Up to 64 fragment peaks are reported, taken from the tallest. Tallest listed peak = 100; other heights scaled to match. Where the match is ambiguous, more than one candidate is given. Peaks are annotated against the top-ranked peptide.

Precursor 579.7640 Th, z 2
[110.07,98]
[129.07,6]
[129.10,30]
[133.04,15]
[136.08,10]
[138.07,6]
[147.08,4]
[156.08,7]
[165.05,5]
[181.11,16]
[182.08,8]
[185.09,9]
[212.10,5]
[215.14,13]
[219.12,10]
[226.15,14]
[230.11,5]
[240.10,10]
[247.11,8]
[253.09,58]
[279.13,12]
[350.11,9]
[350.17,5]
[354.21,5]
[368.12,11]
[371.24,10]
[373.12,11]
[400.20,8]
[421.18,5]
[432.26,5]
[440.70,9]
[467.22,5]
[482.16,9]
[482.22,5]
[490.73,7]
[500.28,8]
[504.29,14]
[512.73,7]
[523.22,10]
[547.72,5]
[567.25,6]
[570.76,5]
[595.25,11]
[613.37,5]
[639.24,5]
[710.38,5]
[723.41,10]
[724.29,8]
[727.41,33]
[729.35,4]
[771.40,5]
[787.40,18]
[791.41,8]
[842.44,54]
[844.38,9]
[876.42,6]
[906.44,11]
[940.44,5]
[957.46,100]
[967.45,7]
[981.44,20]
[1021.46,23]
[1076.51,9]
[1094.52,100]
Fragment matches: immonium H 110.07, y2-64 215.14, b2 253.09, y2 279.13, b3-18 350.11, b3 368.12, y3-64 371.24, b7(2+) 440.70, b4 482.16, y4-64 500.28, a5 567.25, parent-18(2+) 570.76, b5 595.25, y5-64 613.37, b6 724.29, y6-64 727.41, y6 791.41, y7-64 842.44, y7 906.44, y8-64 957.46, y8 1021.46
Best match: HDDNIERM[Oxidation]L
Certainty: 99%
PTMs: oxidation on M8
Chemical formula: C46H75N15O18S
Theoretical neutral mass: 1157.5135 Da
Mass error: -0.1 ppm
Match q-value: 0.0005
Organism: Caenorhabditis elegans
Observed mass: 1157.513 Da

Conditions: The sample derives from Caenorhabditis elegans. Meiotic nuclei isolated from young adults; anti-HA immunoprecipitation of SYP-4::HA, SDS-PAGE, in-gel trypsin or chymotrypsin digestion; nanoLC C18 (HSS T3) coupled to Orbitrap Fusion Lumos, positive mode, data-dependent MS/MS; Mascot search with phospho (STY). Sample conditions: strain: syp-4::ha(ie29); gfp::cosa-1(meIs8); genotype: HA-tagged SYP-4, GFP-tagged COSA-1; material: meiotic nuclei from germline; time: young adult (48 hours after L1); medium: peptone-enriched nematode growth medium with E. coli OP50; treatment: bait: anti-HA antibody (SYP-4::HA); extract: anti-HA immunoprecipitation, in-gel digestion. The protease used was chymotrypsin.